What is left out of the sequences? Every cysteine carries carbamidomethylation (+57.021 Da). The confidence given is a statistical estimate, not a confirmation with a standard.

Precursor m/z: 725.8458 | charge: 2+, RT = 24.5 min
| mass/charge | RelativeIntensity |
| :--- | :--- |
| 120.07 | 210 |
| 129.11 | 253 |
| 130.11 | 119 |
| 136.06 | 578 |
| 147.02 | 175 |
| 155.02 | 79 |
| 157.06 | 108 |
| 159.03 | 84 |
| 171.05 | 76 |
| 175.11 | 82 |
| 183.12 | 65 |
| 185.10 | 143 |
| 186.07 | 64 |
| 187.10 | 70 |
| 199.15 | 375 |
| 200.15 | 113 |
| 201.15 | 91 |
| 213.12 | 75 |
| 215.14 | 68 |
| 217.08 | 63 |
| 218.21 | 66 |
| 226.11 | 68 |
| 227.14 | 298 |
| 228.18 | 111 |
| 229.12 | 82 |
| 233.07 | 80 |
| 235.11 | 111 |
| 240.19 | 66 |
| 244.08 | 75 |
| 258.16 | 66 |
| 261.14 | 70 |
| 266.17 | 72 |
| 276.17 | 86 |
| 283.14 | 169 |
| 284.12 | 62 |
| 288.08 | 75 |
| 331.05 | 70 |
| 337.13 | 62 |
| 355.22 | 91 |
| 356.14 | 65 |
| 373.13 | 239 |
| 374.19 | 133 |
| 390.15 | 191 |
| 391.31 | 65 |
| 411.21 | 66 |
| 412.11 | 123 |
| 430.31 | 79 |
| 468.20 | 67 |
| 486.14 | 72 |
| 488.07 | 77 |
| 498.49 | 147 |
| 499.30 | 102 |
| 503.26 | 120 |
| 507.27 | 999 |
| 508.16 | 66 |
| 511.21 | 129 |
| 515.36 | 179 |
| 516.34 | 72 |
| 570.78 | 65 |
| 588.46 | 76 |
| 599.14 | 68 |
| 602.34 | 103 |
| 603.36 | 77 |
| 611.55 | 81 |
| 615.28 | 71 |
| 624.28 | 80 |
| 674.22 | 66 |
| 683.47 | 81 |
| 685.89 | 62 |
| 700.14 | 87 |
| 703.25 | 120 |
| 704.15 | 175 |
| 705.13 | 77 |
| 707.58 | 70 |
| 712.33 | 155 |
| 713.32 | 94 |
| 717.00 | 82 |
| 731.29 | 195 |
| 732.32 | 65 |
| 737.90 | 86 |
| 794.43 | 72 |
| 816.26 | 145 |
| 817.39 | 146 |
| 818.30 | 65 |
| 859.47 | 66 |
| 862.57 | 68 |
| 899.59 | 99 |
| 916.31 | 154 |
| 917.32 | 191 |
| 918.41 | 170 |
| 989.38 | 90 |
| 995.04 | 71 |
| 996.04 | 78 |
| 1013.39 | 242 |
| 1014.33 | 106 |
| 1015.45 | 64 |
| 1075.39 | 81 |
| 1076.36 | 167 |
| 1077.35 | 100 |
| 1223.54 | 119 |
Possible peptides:
1) (pyro)-QYYPGQEVINEK, very high
Monoisotopic mass: 1449.6776 Da; Precursor error: -0.4 ppm; Intensity explained: 33%; Bonds covered: 9 of 11; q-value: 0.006; Species: Drosophila melanogaster; Precursor neutral mass: 1449.677 Da
Fragment annotation:
129.11 → y1-18
136.06 → immonium Y
147.02 → y1
276.17 → y2
373.13 → y3-17
390.15 → y3
391.31 → y3 isotope
430.31 → y7^2+
486.14 → y4-17
503.26 → y4
507.27 → y9^2+
602.34 → y5
703.25 → b6-17
717.00 → parent-18^2+
731.29 → y6
732.32 → y6 isotope
859.47 → y7
916.31 → y8
1013.39 → y9
1014.33 → y9 isotope

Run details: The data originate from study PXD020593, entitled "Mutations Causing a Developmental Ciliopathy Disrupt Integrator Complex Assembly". The study's record names Drosophila melanogaster and Homo sapiens. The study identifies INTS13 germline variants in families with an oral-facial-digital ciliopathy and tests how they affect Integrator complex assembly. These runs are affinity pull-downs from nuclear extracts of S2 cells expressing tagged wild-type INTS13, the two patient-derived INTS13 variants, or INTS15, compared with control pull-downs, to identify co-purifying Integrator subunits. The proteins were cleaved with trypsin. Tandem mass spectra were obtained on Orbitrap Fusion. Expect fragment mass errors of up to 0.5 m/z.